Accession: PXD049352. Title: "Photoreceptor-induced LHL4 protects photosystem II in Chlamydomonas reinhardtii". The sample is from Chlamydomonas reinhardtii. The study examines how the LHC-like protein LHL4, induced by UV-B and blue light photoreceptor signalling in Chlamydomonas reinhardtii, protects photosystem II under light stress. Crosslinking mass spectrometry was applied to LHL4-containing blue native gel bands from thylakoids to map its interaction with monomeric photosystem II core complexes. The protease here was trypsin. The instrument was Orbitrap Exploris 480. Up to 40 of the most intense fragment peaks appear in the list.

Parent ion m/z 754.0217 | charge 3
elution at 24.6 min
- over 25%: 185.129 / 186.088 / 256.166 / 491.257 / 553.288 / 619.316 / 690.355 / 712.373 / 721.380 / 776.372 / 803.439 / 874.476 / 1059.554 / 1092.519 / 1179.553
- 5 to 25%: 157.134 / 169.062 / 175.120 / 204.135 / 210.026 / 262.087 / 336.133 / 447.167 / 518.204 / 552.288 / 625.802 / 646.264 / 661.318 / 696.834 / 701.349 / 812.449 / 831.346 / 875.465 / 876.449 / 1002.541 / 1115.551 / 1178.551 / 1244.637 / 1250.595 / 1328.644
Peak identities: 175.12 -> y1 +R | 491.26 -> y5 | 619.32 -> y6 +Q | 690.36 -> y7 +A | 803.44 -> y8 +L | 874.48 -> y9 +A | 1002.54 -> y10 +Q | 1059.55 -> y11 +G | 1244.64 -> y13 +GQ | 262.09 -> b2 +NM(+15.99) | 447.17 -> b4 +GQ | 518.20 -> b5 +A | 646.26 -> b6 +Q | 831.35 -> b8 +GQ | 157.13 -> int(AL-CO) | 185.13 -> int(AL) | 186.09 -> int(GQ) | 256.17 -> int(ALA)
Best candidate: NM(+15.99)GQAQGQGQGQGQALAQTGGTR [99%]
Modifications: oxidation on M2 | Calculated mass: 2259.0411 Da | Precursor mass error: +1.0 ppm | Intensity explained: 57% | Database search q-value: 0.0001 | From protein: HMA domain-containing protein (CHLRE_10g424775v5, A0A2K3D9E7) | Protein positions: 1031-1053 | Measured neutral mass: 2259.043 Da